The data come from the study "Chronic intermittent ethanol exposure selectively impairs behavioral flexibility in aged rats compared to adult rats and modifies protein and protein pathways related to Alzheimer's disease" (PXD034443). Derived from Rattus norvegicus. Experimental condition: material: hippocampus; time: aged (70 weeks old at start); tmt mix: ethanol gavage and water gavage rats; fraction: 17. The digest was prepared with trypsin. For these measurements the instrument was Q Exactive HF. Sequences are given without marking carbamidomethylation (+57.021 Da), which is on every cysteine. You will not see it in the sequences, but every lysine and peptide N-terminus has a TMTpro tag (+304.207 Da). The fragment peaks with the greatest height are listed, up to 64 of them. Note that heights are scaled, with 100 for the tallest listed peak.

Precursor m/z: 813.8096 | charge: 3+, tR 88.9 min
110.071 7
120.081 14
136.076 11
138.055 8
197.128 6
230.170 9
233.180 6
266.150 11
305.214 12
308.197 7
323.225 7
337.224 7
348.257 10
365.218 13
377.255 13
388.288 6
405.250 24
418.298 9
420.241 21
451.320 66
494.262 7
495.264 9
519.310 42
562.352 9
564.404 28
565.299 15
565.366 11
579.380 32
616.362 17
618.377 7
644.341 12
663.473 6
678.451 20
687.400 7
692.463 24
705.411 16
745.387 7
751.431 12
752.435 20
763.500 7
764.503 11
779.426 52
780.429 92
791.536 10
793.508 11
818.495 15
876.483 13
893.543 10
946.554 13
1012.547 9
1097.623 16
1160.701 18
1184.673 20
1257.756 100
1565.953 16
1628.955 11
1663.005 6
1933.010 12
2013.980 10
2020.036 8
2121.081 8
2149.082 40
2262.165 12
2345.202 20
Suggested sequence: DVPYPPPLPPAVEAIQK
Posterior probability: 99%
Bonds covered: 9 of 16
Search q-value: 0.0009
Order not fixed by the main ion series: P6-E13
Assigned peaks: y1 at 451.320, b4 at 779.426, b2 at 519.310, y2 at 579.380, y3 at 692.463, internal-PPPL at 405.250, b1 at 420.241, b3 at 616.362, internal-PPAVEA at 565.299, internal-PPAV at 365.218, b5 at 876.483, whole tag at 305.214, a4 at 751.431, Imm-Y at 136.076, internal-PPA at 266.150, y2-NH3 at 562.352, y4 at 763.500, internal-PPL at 308.197, internal-PPAVE at 494.262